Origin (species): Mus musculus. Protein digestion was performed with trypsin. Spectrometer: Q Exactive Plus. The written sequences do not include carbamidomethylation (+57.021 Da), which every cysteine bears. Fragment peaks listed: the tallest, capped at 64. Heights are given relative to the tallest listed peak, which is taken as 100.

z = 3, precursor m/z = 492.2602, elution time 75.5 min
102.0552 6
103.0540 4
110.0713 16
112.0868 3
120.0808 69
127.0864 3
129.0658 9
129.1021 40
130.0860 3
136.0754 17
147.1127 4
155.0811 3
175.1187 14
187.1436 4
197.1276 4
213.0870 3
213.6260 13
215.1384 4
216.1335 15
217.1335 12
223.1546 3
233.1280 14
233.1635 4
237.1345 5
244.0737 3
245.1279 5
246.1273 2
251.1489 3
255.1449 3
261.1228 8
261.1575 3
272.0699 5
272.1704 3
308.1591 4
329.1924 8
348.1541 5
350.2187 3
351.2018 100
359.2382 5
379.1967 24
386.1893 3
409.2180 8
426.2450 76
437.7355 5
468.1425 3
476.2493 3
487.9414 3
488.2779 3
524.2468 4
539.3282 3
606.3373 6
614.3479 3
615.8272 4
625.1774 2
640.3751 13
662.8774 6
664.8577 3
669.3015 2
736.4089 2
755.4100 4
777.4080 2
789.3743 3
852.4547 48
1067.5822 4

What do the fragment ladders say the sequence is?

Precursor neutral mass is 1473.759 Da (m/z 492.2602, charge state 3+).

We read the y series from the C-terminus, starting from water plus a proton (19.018):
y1 175.1187: +156.1009 = R
y2 272.1704: +97.0517 = P
y3 329.1924: +57.0220 = G
y4 426.2450: +97.0526 = P
y5 539.3282: +113.0832 = L/I
y6 640.3751: +101.0469 = T
y7 755.4100: +115.0349 = D
y8 852.4547: +97.0447 = P
y10 1067.5822: +215.1275 = possibly K + S (order not shown)
Subtract the last y ion from the whole peptide (MH+): 407.18 = a gap, not read here

Together the steps give {407.18}{215.1275}PDTLPGPR, with each open stretch written as its mass. Mass does not tell L from I, so L stands for either.

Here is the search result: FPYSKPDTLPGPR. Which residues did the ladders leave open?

407.18 Da is FPY, whose residues add up to 407.185.
215.1275 Da is SK, whose residues add up to 215.127.
Total: 1473.762 Da calculated, 1473.759 Da from the precursor.

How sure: almost certain, 99%
Peak identities:
| m/z | ion |
|---|---|
| 112.0868 | imm(R-NH3) |
| 120.0808 | imm(F) |
| 127.0864 | int. PG-CO |
| 136.0754 | imm(Y) |
| 155.0811 | int. PG |
| 175.1187 | y1 |
| 187.1436 | int. TL-CO |
| 197.1276 | int. TL-H2O |
| 213.0870 | int. PD |
| 213.6260 | y4++ |
| 215.1384 | int. TL |
| 216.1335 | int. SK |
| 217.1335 | a2 |
| 233.1280 | int. PY-CO |
| 245.1279 | b2 |
| 255.1449 | y2-NH3 |
| 261.1228 | int. PY |
| 272.1704 | y2 |
| 329.1924 | y3 |
| 348.1541 | int. PYS |
| 379.1967 | int. YSK |
| 409.2180 | y4-NH3 |
| 426.2450 | y4 |
| 476.2493 | int. PYSK |
| 539.3282 | y5 |
| 615.8272 | y11++ |
| 640.3751 | y6 |
| 755.4100 | y7 |
| 852.4547 | y8 |
| 1067.5822 | y10 |